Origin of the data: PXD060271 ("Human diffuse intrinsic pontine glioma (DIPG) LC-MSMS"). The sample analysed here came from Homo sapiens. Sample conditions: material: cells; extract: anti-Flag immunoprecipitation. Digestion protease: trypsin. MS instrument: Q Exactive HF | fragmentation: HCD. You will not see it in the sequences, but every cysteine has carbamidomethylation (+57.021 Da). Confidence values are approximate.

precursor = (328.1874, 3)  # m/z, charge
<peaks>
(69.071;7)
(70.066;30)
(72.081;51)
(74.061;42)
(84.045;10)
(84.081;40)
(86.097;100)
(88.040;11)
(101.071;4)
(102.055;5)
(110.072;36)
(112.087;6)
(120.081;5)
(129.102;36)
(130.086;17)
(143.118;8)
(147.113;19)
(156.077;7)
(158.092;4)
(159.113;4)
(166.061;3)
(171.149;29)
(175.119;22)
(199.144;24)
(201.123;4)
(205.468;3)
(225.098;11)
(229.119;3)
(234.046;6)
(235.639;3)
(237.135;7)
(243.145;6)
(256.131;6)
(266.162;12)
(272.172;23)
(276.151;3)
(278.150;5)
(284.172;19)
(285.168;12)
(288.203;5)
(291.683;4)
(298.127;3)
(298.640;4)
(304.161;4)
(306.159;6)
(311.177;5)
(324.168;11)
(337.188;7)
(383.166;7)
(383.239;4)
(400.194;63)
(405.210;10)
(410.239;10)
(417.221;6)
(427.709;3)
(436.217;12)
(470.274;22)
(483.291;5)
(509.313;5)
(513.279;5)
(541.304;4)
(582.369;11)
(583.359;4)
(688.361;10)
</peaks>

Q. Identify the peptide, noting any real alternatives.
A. RQDISVHK - very strong

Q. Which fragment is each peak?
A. 86.097 [immonium L/I], 400.194 [b3], 72.081 [immonium V], 74.061 [y1++], 84.081 [immonium K-NH3], 110.072 [immonium H], 129.102 [y1-H2O], 470.274 [y4], 147.113 [y1], 284.172 [y2], 130.086 [y1-NH3], 285.168 [b2], 266.162 [y2-H2O], 88.040 [immonium D], 324.168 [int. SVH], 84.045 [immonium Q-NH3], 405.210 [y7-NH3++], 383.166 [b3-NH3], 237.135 [int. VH], 112.087 [immonium R-NH3], 306.159 [int. SVH-H2O], 513.279 [b4], 101.071 [immonium Q], 201.123 [int. IS], 383.239 [y3], 583.359 [y5], 235.639 [y4++], 276.151 [y7+++], 229.119 [int. DI]